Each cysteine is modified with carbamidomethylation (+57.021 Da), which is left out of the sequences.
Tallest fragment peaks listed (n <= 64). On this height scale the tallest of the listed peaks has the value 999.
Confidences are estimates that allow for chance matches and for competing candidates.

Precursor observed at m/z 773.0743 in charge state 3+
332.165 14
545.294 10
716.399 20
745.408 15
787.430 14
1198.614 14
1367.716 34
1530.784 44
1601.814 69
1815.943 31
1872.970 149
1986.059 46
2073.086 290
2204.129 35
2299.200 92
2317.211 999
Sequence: LMSLGK[hydroxyisobutyryl]AYGIESHVLSPAETK, 0.90
Chemical formula: C103H169N25O33S
Bond coverage: 10 of 20
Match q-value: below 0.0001
Species: Mus musculus
Observed mass: 2316.201 Da
Order not shown by the fragments: G9-V14, L15-S16, P17-K21
Marked peaks: 2317.211 -> prec; 2073.086 -> y19; 1872.970 -> y17; 1601.814 -> y15; 1986.059 -> y18; 1530.784 -> y14; 2204.129 -> y20; 1367.716 -> y13; 1815.943 -> y16; 716.399 -> b6; 745.408 -> y7; 787.430 -> b7; 332.165 -> b3; 545.294 -> y5

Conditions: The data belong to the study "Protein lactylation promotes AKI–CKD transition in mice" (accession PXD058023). The sample derives from Mus musculus. Recorded for this sample: material: kidney. Proteins were subjected to digestion with trypsin. MS/MS acquired on timsTOF Pro. Fragment m/z values are singly charged equivalents where a charge could be assigned, and as recorded otherwise.